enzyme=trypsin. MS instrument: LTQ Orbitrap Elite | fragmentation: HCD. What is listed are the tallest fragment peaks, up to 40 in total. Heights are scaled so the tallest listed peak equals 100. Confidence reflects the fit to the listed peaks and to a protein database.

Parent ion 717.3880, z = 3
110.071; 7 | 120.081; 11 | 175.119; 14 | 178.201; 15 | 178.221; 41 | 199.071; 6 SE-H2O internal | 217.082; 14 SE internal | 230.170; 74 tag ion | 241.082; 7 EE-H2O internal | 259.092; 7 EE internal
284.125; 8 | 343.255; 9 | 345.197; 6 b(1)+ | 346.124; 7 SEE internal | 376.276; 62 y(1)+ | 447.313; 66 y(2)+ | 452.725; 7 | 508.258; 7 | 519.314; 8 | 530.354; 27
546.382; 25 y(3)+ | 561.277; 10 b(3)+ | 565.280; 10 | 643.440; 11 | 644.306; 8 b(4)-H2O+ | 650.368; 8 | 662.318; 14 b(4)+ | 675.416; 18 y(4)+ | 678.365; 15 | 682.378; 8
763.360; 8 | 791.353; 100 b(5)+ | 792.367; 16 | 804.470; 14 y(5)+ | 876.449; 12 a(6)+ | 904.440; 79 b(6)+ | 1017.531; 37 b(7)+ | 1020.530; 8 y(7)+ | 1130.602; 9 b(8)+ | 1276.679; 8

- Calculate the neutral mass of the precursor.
  2149.142 Da; that is (m/z − 1.00728) times 3.

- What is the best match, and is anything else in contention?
  [TMT6plex]-DSETELLLSEEEVAK[TMT6plex] 99%

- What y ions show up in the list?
  y1, y2, y3, y4, y5 and y7.

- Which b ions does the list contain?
  b1, b3, b4, b5, b6, b7 and b8.

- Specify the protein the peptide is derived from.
  Phosphopantothenate--cysteine ligase (Ppcs, Q8VDG5), residues 273 to 287.